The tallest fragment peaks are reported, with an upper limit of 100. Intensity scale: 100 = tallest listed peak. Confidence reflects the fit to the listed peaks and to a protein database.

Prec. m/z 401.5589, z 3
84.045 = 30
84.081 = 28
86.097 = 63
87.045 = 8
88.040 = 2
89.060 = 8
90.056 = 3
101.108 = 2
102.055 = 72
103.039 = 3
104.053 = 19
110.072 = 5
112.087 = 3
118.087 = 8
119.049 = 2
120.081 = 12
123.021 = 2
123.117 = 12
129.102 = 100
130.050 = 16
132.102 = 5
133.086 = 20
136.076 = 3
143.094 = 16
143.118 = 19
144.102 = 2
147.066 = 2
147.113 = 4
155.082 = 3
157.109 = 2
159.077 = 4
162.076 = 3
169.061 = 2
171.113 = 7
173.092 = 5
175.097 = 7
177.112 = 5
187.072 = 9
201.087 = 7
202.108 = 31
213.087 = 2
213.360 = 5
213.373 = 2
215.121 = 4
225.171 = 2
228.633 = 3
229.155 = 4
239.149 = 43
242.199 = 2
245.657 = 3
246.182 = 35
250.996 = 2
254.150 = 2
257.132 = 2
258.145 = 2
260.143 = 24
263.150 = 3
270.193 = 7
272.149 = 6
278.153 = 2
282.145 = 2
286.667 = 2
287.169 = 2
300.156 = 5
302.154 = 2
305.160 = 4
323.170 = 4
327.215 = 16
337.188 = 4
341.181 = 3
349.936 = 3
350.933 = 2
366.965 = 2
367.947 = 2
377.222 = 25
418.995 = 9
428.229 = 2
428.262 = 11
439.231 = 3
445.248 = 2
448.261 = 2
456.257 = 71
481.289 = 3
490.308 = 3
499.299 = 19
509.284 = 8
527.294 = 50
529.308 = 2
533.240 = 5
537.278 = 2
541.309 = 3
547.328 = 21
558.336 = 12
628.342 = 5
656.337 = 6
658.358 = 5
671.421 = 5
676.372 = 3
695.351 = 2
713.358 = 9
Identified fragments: 118.087 is y1+ +V, 246.182 is y2+ +K, 377.222 is y3+ +M, 490.308 is y4+ +L, 245.657 is y4++, 547.328 is y5+ +G, 676.372 is y6+ +E, 270.193 is b2+ +RL, 327.215 is b3+ +G, 456.257 is b4+ +E, 228.633 is b4++, 527.294 is b5+ +A, 656.337 is b6+ +E, 713.358 is b7+ +G, 229.155 is y2-NH3+, 658.358 is y6-H2O+, 439.231 is b4-NH3+, 509.284 is b5-H2O+, 695.351 is b7-H2O+, 242.199 is a2+, 428.262 is a4+, 499.299 is a5+, 628.342 is a6+, 282.145 is int LGE-H2O, 300.156 is int LGE, 302.154 is int GLM, 84.045 is imm E-H2O, 84.081 is imm K-NH3, 86.097 is imm L/I, 101.108 is imm K, 102.055 is imm E, 104.053 is imm M, 112.087 is imm R-NH3
Candidate: RLGEAEGLMKV, probability 0.99
Chemical formula: C51H91N15O16S | Precursor error: +5.0 ppm | Matched intensity: 52% | Bonds covered: 9 of 10 | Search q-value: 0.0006 | Source protein: Solute carrier family 38 member 10 (SLC38A10, Q9HBR0) | Protein's organism: Homo sapiens | Precursor neutral mass: 1201.655 Da | Order not fixed by the main ion series: R1-L2

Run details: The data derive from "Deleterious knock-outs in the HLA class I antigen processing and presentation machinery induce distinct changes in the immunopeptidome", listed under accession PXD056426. Organism of origin: Homo sapiens. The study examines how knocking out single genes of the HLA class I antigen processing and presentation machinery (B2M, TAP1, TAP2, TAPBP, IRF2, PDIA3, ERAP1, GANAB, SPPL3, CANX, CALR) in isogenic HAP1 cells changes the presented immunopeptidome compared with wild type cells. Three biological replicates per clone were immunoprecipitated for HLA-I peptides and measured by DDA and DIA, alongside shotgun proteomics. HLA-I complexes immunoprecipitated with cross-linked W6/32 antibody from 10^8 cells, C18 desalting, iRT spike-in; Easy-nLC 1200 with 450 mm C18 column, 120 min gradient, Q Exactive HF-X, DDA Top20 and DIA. The sample: strain: HAP1; material: cultured cells; extract: HLA class I immunopeptides (W6/32 immunoprecipitation). Was there a digestion step? No, the peptides were measured without protease treatment. MS2 fragmentation method: HCD.